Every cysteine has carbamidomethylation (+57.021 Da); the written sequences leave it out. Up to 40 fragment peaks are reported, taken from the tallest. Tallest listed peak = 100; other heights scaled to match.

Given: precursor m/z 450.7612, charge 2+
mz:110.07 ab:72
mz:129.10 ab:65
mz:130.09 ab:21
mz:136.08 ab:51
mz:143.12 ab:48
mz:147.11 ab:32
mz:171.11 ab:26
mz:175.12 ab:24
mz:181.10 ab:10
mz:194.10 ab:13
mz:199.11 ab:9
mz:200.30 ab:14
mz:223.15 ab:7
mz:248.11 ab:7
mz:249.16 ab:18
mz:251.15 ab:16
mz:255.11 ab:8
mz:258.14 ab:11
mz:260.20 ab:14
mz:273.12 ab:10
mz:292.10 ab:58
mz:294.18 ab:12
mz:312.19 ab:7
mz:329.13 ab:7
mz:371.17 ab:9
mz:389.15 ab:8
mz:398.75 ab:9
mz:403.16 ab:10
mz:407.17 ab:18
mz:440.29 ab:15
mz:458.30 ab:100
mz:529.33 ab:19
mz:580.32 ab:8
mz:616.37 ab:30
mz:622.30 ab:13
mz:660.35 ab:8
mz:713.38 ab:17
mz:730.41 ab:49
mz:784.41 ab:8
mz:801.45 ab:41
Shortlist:
1. VANSAPTLK (0.99)
Error: +0.2 ppm
Explained intensity: 59%
Cleavages seen: 7 of 8
Residues whose order the peaks leave open: P6-T7
Peak labels:
147.11 y1
260.20 y2
458.30 y4
529.33 y5
616.37 y6
730.41 y7
801.45 y8
171.11 b2
129.10 y1-H2O
130.09 y1-NH3
440.29 y4-H2O
713.38 y7-NH3
784.41 y8-NH3
143.12 a2
181.10 int PT-H2O
199.11 int PT
255.11 int ANS-H2O
273.12 int ANS
294.18 int PTL-H2O
312.19 int PTL

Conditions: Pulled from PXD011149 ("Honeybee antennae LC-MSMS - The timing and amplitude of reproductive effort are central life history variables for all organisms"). The sample was sourced from Apis mellifera. Protease for the digest: trypsin. Which instrument? Q Exactive.